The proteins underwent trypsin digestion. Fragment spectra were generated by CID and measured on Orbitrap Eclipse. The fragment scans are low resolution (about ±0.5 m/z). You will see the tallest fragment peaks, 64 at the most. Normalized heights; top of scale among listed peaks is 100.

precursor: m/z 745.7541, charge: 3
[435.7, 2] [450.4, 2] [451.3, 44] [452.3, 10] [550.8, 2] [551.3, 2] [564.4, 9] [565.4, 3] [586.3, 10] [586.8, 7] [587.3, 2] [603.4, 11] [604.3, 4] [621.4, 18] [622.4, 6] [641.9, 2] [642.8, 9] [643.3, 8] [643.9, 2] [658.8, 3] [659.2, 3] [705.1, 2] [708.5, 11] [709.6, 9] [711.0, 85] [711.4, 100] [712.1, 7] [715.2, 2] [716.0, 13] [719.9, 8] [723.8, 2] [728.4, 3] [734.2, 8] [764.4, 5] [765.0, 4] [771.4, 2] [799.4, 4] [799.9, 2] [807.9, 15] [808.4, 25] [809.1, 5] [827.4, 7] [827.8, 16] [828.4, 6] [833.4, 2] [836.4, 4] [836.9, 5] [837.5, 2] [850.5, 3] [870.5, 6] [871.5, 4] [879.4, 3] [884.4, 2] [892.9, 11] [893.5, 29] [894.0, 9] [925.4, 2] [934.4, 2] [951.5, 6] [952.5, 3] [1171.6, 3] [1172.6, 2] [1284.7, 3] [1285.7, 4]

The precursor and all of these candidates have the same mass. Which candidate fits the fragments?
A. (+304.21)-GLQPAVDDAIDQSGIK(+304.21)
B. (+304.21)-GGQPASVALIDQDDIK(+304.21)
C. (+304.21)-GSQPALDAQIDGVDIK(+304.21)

A, peptide (+304.21)-GLQPAVDDAIDQSGIK(+304.21).

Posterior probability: 0.99
What each peak is: y1 = 451.3, y2 = 564.4, y3 = 621.4, y4 = 708.5, y6 = 951.5, b6 = 870.5, b9 = 1171.6, b10 = 1284.7, b10++ = 642.8, b12++ = 764.4, b15++ = 892.9, b9++ or b3-NH3 = 586.3, b3 or y3-H2O = 603.4, b13++ or y13-H2O++ = 807.9, y1 isotope = 452.3, y2 isotope = 565.4, y3 isotope = 622.4, b6 isotope = 871.5, y6 isotope = 952.5